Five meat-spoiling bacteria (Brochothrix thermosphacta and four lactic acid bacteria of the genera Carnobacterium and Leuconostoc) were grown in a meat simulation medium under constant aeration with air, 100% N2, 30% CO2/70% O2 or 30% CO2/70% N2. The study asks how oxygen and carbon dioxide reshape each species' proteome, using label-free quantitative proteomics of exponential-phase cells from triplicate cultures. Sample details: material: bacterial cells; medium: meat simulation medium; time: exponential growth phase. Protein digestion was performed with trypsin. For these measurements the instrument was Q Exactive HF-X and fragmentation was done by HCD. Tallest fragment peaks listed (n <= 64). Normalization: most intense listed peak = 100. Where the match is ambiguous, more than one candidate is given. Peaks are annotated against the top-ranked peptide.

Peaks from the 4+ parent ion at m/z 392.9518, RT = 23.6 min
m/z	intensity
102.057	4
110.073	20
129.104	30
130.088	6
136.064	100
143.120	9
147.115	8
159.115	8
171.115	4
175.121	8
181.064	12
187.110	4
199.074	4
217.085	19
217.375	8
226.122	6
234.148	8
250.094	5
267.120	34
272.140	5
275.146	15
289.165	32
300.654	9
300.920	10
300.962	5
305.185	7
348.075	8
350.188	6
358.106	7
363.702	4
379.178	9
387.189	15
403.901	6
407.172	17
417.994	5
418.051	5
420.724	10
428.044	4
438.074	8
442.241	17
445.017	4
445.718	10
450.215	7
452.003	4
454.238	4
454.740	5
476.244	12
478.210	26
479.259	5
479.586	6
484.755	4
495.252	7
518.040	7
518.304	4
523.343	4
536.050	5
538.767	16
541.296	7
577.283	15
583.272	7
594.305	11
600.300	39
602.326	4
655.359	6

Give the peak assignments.
mz,ion
102.057,imm E
110.073,imm H
129.104,y1-H2O
130.088,y1-NH3
147.115,y1
217.085,a2
234.148,y2
305.185,y3
363.702,y7²⁺
403.901,y11³⁺
420.724,y8²⁺
442.241,y12³⁺
476.244,y9-NH3²⁺
484.755,y9²⁺
518.304,y5
541.296,y10²⁺
583.272,b10²⁺
655.359,y6

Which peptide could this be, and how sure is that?
DEDKLQNAHNVASK (prob. 0.99)

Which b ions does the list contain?
b10.

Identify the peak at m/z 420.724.
Peak m/z 420.724 -> y8²⁺: the last 8 residues (NAHNVASK), charge 2+.

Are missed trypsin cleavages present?
Missed sites: 1, after K4.